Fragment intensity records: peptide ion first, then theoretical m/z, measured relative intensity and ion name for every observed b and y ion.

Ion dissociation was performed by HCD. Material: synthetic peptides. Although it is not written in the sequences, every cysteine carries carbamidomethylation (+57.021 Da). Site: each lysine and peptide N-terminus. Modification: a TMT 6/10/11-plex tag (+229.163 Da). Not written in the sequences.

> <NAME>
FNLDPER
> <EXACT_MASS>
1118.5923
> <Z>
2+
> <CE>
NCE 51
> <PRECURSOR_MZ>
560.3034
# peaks
175.12 1.000 (y1)
304.16 0.070 (y2)
377.24 0.240 (b1)
401.21 0.630 (y3)
491.28 0.360 (b2)
604.37 0.050 (b3)
719.39 0.090 (b4)
$$$$

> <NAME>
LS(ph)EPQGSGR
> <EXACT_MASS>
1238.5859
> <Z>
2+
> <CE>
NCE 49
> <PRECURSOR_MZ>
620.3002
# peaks
175.12 0.590 (y1)
232.14 0.160 (y2)
301.16 0.050 (y6++)
319.17 0.080 (y3)
343.25 0.490 (b1)
376.19 0.230 (y4)
504.25 0.060 (y5)
510.25 0.010 (b2)
601.31 1.000 (y6)
639.30 0.030 (b3)
730.35 0.050 (y7)
736.35 0.010 (b4)
$$$$

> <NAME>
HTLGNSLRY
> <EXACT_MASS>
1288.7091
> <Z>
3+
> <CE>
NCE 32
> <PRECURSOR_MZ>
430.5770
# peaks
182.08 0.050 (y1)
184.12 0.120 (b1++)
226.14 0.020 (y3++)
234.64 0.170 (b2++)
291.18 0.020 (b3++)
319.69 0.040 (b4++)
338.18 0.060 (y2)
367.23 0.530 (b1)
376.72 0.020 (b5++)
451.27 0.110 (y3)
468.28 0.470 (b2)
538.30 0.210 (y4)
581.36 0.030 (b3)
638.38 0.050 (b4)
652.34 0.210 (y5)
709.36 1.000 (y6)
752.43 0.010 (b5)
822.45 0.120 (y7)
923.49 0.020 (y8)
$$$$

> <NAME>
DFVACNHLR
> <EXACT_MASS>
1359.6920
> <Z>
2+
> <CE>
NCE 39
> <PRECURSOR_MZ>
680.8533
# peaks
175.12 1.000 (y1)
288.20 0.170 (y2)
345.20 0.830 (b1)
425.26 0.180 (y3)
492.27 0.440 (b2)
537.26 0.110 (b7++)
591.33 0.500 (b3)
662.37 0.340 (b4)
699.34 0.130 (y5)
770.37 0.280 (y6)
822.40 0.240 (b5)
869.44 0.130 (y7)
936.44 0.420 (b6)
1016.51 0.550 (y8)
$$$$

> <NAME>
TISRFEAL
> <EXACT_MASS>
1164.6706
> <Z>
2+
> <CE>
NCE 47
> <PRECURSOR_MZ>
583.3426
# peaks
132.10 0.551 (y1)
203.14 0.232 (y2)
331.22 0.985 (b1)
344.22 0.449 (b4++)
444.30 1.000 (b2)
482.28 0.261 (b6++)
531.33 0.507 (b3)
635.35 0.072 (y5)
722.38 0.217 (y6)
835.47 0.101 (y7)
$$$$

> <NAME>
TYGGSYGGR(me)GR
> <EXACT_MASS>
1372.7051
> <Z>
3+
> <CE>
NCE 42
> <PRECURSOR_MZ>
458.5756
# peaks
175.12 0.830 (y1)
230.14 0.120 (y4++)
232.14 0.200 (y2)
331.22 0.570 (b1)
383.70 0.100 (y7++)
412.21 0.110 (y8++)
440.72 0.310 (y9++)
494.28 0.370 (b2)
516.30 0.100 (y5)
522.25 0.540 (y10++)
551.30 0.580 (b3)
608.32 1.000 (b4)
695.36 0.570 (b5)
766.40 0.090 (y7)
880.44 0.170 (y9)
$$$$